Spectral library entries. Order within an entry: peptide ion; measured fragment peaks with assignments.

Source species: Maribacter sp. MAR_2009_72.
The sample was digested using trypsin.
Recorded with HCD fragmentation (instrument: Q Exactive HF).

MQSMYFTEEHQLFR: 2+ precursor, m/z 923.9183
129.102	148	?
136.076	301	imm Y
149.073	244	?
175.119	230	y1
185.128	91	?
200.140	83	?
213.368	112	?
216.097	111	int QS
219.079	83	int SM
243.080	172	b2-NH3
260.107	583	b2
260.139	142	?
288.136	111	?
304.099	83	?
312.101	82	?
322.189	109	y2
329.127	354	b3-H2O
330.113	73	b3-NH3
347.138	689	b3
347.228	74	?
378.148	80	?
382.141	126	int SMY
425.099	78	?
432.176	84	?
435.272	158	y3
460.171	100	b4-H2O
515.318	400	?
560.280	78	?
563.331	174	y4
603.802	80	y9²⁺
634.282	76	?
685.328	97	y10²⁺
700.387	411	y5
758.928	105	?
764.358	115	?
794.371	136	y12²⁺
829.425	255	y6
830.449	77	?
849.882	107	y13-NH3²⁺
882.444	358	?
891.950	71	?
905.415	179	?
905.896	80	?
906.390	248	?
914.912	201	precursor-H2O²⁺
958.477	344	y7
1013.489	103	?
1059.523	846	y8
1099.631	110	?
1119.540	86	?
1127.535	84	?
1206.590	999	y9
1213.627	130	?
1232.633	124	?
1242.549	89	?
1243.572	78	?
1303.701	103	?
1309.647	74	?
1331.689	236	?
1369.649	896	y10
1419.602	179	?
1500.704	281	y11
1558.701	85	?
1587.727	740	y12
Probability correct: 0.99

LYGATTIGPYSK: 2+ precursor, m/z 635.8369
101.071	26	?
110.071	46	?
110.498	32	?
120.081	96	?
129.102	204	y1-H2O
130.086	86	y1-NH3
136.076	961	imm Y
143.118	40	?
147.113	125	y1
155.081	30	int GP
159.092	27	?
173.128	28	?
175.119	60	?
183.112	53	?
183.149	43	?
199.180	33	?
201.123	29	?
216.097	41	?
216.133	60	y2-H2O
221.092	96	int YG
234.144	86	y2
246.125	44	?
248.161	93	?
249.159	999	a2
254.149	69	?
272.169	45	?
274.118	144	?
277.154	227	b2
283.142	73	?
292.129	56	int YGA
294.181	51	?
334.175	243	b3
345.175	60	?
362.203	168	?
375.165	40	?
377.218	36	?
388.162	36	?
390.209	70	?
489.207	43	?
494.261	205	y4
522.228	32	?
529.768	28	?
533.275	37	y5-H2O
551.282	520	y5
571.286	28	?
602.298	52	?
603.317	36	?
607.314	46	?
617.298	70	?
658.843	41	?
664.364	171	y6
677.323	30	?
765.413	177	y7
768.884	100	?
813.437	30	?
866.459	266	y8
887.456	158	?
897.441	36	?
937.498	93	y9
948.505	28	?
950.513	26	?
976.506	127	y10-H2O
994.517	731	y10
1157.581	98	y11
Probability correct: 0.99